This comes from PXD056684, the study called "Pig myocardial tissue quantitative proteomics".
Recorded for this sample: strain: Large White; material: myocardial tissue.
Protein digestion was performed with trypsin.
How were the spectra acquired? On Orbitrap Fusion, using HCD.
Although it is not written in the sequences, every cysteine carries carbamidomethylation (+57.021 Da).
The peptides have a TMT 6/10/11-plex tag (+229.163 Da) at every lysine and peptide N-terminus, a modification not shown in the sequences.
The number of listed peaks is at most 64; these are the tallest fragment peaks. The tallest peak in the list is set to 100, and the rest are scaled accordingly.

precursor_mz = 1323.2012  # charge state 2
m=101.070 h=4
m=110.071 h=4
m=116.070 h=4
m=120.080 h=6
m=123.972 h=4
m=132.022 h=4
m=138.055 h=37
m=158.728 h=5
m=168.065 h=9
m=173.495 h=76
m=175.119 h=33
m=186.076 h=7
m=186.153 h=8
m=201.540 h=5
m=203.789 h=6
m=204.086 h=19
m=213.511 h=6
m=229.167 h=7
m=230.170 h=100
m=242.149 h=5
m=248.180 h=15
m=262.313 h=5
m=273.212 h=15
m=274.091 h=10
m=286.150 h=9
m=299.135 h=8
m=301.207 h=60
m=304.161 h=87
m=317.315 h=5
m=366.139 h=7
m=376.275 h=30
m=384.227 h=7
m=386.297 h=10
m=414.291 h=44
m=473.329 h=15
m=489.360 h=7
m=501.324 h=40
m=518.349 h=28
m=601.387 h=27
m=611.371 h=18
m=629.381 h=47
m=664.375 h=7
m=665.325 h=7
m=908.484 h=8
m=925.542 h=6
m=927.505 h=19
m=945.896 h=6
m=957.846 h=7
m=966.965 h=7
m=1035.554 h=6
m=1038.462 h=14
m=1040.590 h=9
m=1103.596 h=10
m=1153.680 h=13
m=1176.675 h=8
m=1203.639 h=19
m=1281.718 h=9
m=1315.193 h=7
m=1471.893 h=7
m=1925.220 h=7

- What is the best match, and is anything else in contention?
  ALSQPSNLLQLNVGNAMFVDER
ID confidence: near certain

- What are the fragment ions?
  175.119 [y1] | 304.161 [y2] | 665.325 [y5] | 1038.462 [y9] | 301.207 [b1] | 414.291 [b2] | 501.324 [b3] | 629.381 [b4] | 927.505 [b7] | 1040.590 [b8] | 1153.680 [b9] | 286.150 [y2-H2O] | 611.371 [b4-H2O] | 273.212 [a1] | 386.297 [a2] | 473.329 [a3] | 601.387 [a4] | 242.149 [internal LQ] | 299.135 [internal PSN] | 101.070 [immonium Q] | 120.080 [immonium F] | 230.170 [tag ion]